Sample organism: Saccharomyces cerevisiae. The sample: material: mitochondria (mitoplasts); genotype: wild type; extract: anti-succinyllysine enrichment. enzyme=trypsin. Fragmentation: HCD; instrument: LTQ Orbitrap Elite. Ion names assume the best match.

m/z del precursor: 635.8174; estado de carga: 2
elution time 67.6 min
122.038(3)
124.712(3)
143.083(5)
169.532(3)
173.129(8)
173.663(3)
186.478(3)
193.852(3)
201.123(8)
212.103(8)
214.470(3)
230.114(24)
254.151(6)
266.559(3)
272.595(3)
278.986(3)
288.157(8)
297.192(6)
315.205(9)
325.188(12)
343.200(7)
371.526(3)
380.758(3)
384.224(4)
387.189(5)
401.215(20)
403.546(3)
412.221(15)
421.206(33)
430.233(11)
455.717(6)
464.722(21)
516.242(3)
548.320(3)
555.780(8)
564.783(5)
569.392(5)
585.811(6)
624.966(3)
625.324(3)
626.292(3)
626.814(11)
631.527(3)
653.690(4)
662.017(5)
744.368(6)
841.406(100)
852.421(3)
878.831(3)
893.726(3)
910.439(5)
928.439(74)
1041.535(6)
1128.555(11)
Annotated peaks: 401.215 [y3]; 516.242 [y4]; 841.406 [y6]; 421.206 [y6^2]; 928.439 [y7]; 464.722 [y7^2]; 1041.535 [y8]; 1128.555 [y9]; 564.783 [y9^2]; 143.083 [b2]; 230.114 [b3]; 343.200 [b4]; 430.233 [b5]; 910.439 [y7-18]; 455.717 [y7-18^2]; 555.780 [y9-18^2]; 212.103 [b3-18]; 325.188 [b4-18]; 412.221 [b5-18]; 852.421 [b8-18]; 315.205 [a4]; 626.814 [prec-18^2]; 173.129 [int(SL-28)]; 201.123 [int(SL)]; 288.157 [int(SLS)]
Proposed peptides:
  AASLSPK(succ)DPER 0.99
Elemental formula: C53H87N15O21; Theoretical neutral mass: 1269.6201 Da; Cleavages seen: 6 of 10; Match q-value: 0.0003; Source protein: External NADH-ubiquinone oxidoreductase 1, mitochondrial (NDE1, P40215); Location: 261-271; Species: Saccharomyces cerevisiae; Measured neutral mass: 1269.620 Da; Stretches of unproven order: P6-K7, P9-R11